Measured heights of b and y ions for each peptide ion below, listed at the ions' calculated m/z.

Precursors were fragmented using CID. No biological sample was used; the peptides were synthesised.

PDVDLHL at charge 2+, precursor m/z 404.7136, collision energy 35
```text
{339.166, 10000} = b6++
{382.245, 6299} = y3+
{427.182, 5000} = b4+
{596.340, 3799} = y5+
{213.087, 2500} = b2+
{711.367, 2400} = y6+
{540.266, 1400} = b5+
{497.272, 1300} = y4+
{677.325, 1000} = b6+
{269.161, 900} = y2+
{312.155, 800} = b3+
{132.102, 600} = y1+
```

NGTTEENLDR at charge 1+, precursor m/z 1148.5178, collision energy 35
```text
{517.273, 10000} = y4+
{646.315, 7900} = y5+
{977.453, 4800} = y8+
{1034.475, 4800} = y9+
{974.406, 4099} = b9+
{859.379, 3401} = b8+
{876.406, 2700} = y7+
{775.358, 2100} = y6+
{632.252, 1700} = b6+
{403.230, 600} = y3+
```

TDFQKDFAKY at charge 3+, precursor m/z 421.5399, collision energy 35
```text
{523.769, 10000} = y8++
{581.282, 3201} = y9++
{217.082, 2100} = b2+
{381.213, 800} = y3+
{528.282, 700} = y4+
{441.703, 600} = b7++
{450.235, 600} = y7++
{182.081, 400} = y1+
{368.169, 400} = b6++
{386.205, 400} = y6++
{541.269, 400} = b9++
{310.176, 300} = y2+
{643.309, 300} = y5+
{264.644, 200} = y4++
{322.158, 200} = y5++
{364.150, 200} = b3+
{492.209, 200} = b4+
{771.404, 100} = y6+
```

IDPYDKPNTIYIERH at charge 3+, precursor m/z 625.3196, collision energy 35
```text
{823.420, 10000} = y13++
{717.368, 4285} = y5+
{859.941, 1666} = b14++
{554.305, 1190} = y4+
{693.362, 1190} = y11++
{774.894, 1190} = y12++
{441.220, 714} = y3+
{635.849, 714} = y10++
{880.934, 714} = y14++
{229.118, 476} = b2+
{359.188, 476} = y5++
{312.178, 238} = y2+
{571.801, 238} = y9++
{604.261, 238} = b5+
```

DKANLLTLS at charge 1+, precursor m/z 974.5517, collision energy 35
```text
{869.509, 10000} = b8+
{655.377, 2400} = b6+
{756.425, 1899} = b7+
{542.293, 600} = b5+
{859.525, 600} = y8+
{429.209, 100} = b4+
```

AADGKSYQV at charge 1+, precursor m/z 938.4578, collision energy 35
```text
{821.379, 10000} = b8+
{693.320, 6699} = b7+
{681.357, 4900} = y6+
{443.225, 3301} = b5+
{796.384, 2300} = y7+
{530.257, 2200} = b6+
{624.335, 700} = y5+
{315.130, 200} = b4+
{496.240, 200} = y4+
{867.421, 200} = y8+
```

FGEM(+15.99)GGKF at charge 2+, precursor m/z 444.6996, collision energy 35
```text
{741.324, 10000} = y7+
{723.313, 9702} = b7+
{408.224, 6602} = y4+
{166.086, 6499} = y1+
{555.260, 5801} = y5+
{205.097, 4600} = b2+
{684.302, 4600} = y6+
{334.140, 4299} = b3+
{481.175, 3701} = b4+
{371.165, 2900} = y7++
{351.203, 2600} = y3+
{362.160, 2600} = b7++
{595.218, 2200} = b6+
{342.655, 1700} = y6++
{294.181, 1600} = y2+
{538.197, 700} = b5+
{278.133, 300} = y5++
```

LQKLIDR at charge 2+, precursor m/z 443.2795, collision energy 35
```text
{644.409, 10000} = y5+
{516.314, 5000} = y4+
{242.150, 3101} = b2+
{403.230, 2300} = y3+
{322.708, 1400} = y5++
{175.119, 1100} = y1+
{711.440, 1100} = b6+
{483.329, 1000} = b4+
{386.737, 900} = y6++
{290.146, 500} = y2+
{370.245, 500} = b3+
{596.413, 300} = b5+
{772.468, 200} = y6+
{356.224, 100} = b6++
```

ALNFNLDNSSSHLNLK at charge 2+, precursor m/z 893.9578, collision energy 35
```text
{885.479, 10000} = y8+
{801.897, 4700} = y14++
{1114.549, 4500} = y10+
{999.522, 3799} = y9+
{1341.676, 2300} = y12+
{744.876, 2100} = y13++
{1227.633, 2100} = y11+
{798.447, 1899} = y7+
{1413.676, 1500} = b13+
{487.324, 1300} = y4+
{711.415, 1300} = y6+
{374.240, 1200} = y3+
{788.394, 1200} = b7+
{673.367, 1100} = b6+
{624.383, 1000} = y5+
{1300.592, 900} = b12+
{858.439, 800} = y15++
{1527.719, 700} = b14+
{560.283, 600} = b5+
{299.171, 500} = b3+
{446.240, 500} = b4+
{671.341, 500} = y12++
{820.905, 500} = b15++
{989.469, 500} = b9+
{1488.744, 500} = y13+
{1640.803, 500} = b15+
{764.363, 400} = b14++
{1076.501, 300} = b10+
{500.265, 200} = y9++
{557.778, 200} = y10++
{614.320, 200} = y11++
{1163.533, 200} = b11+
{260.197, 100} = y2+
```

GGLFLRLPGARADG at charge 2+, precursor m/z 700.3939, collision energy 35
```text
{662.878, 10000} = b13++
{643.316, 1801} = y7+
{644.388, 1300} = b6+
{569.846, 1100} = b11++
{671.883, 1000} = y13++
{756.400, 1000} = y8+
{757.472, 1000} = b7+
{982.583, 300} = b10+
{375.203, 200} = b4+
{456.754, 200} = y9++
{488.287, 200} = b5+
{513.296, 200} = y10++
{546.263, 200} = y6+
{586.830, 200} = y11++
{911.546, 200} = b9+
{228.134, 100} = b3+
{605.364, 100} = b12++
```